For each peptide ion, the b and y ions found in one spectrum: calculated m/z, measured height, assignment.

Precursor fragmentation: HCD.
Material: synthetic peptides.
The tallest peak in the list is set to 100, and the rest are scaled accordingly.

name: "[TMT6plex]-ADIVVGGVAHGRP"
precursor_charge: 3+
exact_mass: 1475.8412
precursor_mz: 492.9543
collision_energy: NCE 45
MZ: [116.071,233.630,269.148,272.172,301.207,329.193,375.704,416.234,466.252,529.318,531.314,537.289,628.387,636.358,693.379,727.455,750.401,784.477,841.498,849.469]
abundance: [3,9,3,1,5,12,2,100,10,61,1,13,31,2,5,2,17,3,4,5]
ion: ["y1","y4++","y5++","y2","b1","y3","y8++","b2","y4","b3","y11++","y5","b4","y6","y7","b5","y8","b6","b7","y9"]

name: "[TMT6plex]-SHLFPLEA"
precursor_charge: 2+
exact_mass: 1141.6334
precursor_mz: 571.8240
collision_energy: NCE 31
MZ: [219.098,332.182,357.710,406.237,429.234,454.261,462.779,527.300,567.345,576.303,714.414,924.550]
abundance: [4,3,45,22,38,26,10,13,50,4,100,6]
ion: ["y2","y3","b4++","b5++","y4","b2","b6++","b7++","b3","y5","b4","b6"]

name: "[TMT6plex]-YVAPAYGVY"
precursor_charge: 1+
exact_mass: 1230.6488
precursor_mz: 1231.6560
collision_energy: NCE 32
MZ: [393.234,492.302,501.234,563.339,660.392,669.324,731.429,740.361,894.492,951.514,1050.582]
abundance: [46,75,2,100,6,11,28,4,19,24,13]
ion: ["b1","b2","y4","b3","b4","y6","b5","y7","b6","b7","b8"]

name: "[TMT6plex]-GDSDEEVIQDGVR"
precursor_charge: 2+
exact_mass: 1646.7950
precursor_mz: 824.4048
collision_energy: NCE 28
MZ: [175.119,287.192,331.209,402.219,446.236,489.251,574.294,604.278,687.378,733.320,786.447,862.363,915.489,961.431,1044.532,1074.515,1159.559,1202.574,1246.591,1317.601,1361.618,1374.622,1473.691]
abundance: [15,2,100,21,2,2,4,25,3,5,7,13,4,14,15,10,1,4,11,34,1,1,4]
ion: ["y1","b1","y3","b2","y4","b3","y5","b4","y6","b5","y7","b6","y8","b7","y9","b8","y10","b9","y11","b10","y12","b11","b12"]

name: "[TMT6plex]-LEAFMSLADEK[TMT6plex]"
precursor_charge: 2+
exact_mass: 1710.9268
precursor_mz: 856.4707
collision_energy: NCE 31
MZ: [343.254,376.276,472.297,505.318,543.334,620.345,690.402,691.382,804.466,821.443,891.498,908.475,1021.559,1022.539,1092.596,1169.607,1207.623,1240.645,1336.666,1369.687]
abundance: [37,45,49,100,35,21,38,33,14,31,34,19,12,25,10,14,32,14,7,13]
ion: ["b1","y1","b2","y2","b3","y3","b4","y4","y5","b5","y6","b6","b7","y7","b8","y8","b9","y9","b10","y10"]

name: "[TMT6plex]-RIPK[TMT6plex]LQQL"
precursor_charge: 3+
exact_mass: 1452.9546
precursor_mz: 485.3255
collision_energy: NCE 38
MZ: [132.102,193.639,250.181,260.160,386.271,388.219,477.337,499.355,533.879,596.408,597.908,661.937,955.614,1068.698]
abundance: [47,65,6,24,61,8,36,14,61,18,100,17,23,5]
ion: ["y1","b1++","b2++","y2","b1","y3","b4++","b2","b5++","b3","b6++","b7++","y6","y7"]

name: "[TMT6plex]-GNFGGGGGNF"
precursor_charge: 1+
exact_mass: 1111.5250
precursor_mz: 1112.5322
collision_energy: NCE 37
MZ: [287.192,401.235,548.303,605.324,662.346,719.367,776.389,833.410,947.453]
abundance: [47,100,41,41,40,32,25,22,22]
ion: ["b1","b2","b3","b4","b5","b6","b7","b8","b9"]

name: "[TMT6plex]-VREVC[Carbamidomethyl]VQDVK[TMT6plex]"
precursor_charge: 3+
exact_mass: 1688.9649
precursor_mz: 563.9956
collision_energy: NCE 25
MZ: [238.176,307.695,357.229,359.718,376.276,409.253,437.244,475.344,486.779,550.808,590.371,608.321,657.856,718.430,817.498,972.550,1076.597,1215.635]
abundance: [1,9,3,4,26,3,10,56,16,37,34,100,15,20,7,2,4,2]
ion: ["y2++","b3++","b4++","y4++","y1","y5++","b5++","y2","b6++","b7++","y3","b8++","b9++","y4","y5","b6","y7","b8"]

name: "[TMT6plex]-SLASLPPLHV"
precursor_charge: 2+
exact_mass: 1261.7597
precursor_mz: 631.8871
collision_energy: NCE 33
MZ: [255.145,317.202,368.229,430.286,465.282,501.323,562.335,573.348,588.355,701.440,798.492,895.545,1008.629]
abundance: [70,2,1,3,8,6,38,31,30,100,6,1,28]
ion: ["y2","b1","y3","b2","y4","b3","y5","b9++","b4","b5","b6","b7","b8"]

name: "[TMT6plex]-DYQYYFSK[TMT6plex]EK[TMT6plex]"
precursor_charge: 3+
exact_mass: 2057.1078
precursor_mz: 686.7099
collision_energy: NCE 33
MZ: [345.197,376.276,431.792,475.308,505.318,508.260,548.842,630.374,636.319,711.905,775.935,777.406,799.382,841.927,857.466,949.608,962.446,1096.677,1109.514]
abundance: [91,96,24,45,38,30,46,62,70,55,41,27,61,37,100,26,33,19,16]
ion: ["b1","y1","y3++","y4++","y2","b2","y5++","y6++","b3","y7++","y8++","b8++","b4","b9++","y9++","y4","b5","y5","b6"]

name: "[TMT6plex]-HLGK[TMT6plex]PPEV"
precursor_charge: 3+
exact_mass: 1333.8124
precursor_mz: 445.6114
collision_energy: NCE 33
MZ: [118.086,269.171,344.182,367.229,441.234,447.800,480.313,496.326,537.335,609.374]
abundance: [2,3,9,13,21,100,2,4,2,7]
ion: ["y1","b3++","y3","b1","y4","b4++","b2","b5++","b3","b7++"]

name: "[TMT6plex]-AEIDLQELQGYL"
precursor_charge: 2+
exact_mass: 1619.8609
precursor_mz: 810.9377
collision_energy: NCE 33
MZ: [132.102,295.165,301.207,352.187,430.250,480.245,543.334,593.329,658.361,722.372,771.445,899.504,1028.546,1141.630,1269.689,1326.710]
abundance: [4,16,2,3,10,7,17,1,91,1,62,55,100,40,11,11]
ion: ["y1","y2","b1","y3","b2","y4","b3","y5","b4","y6","b5","b6","b7","b8","b9","b10"]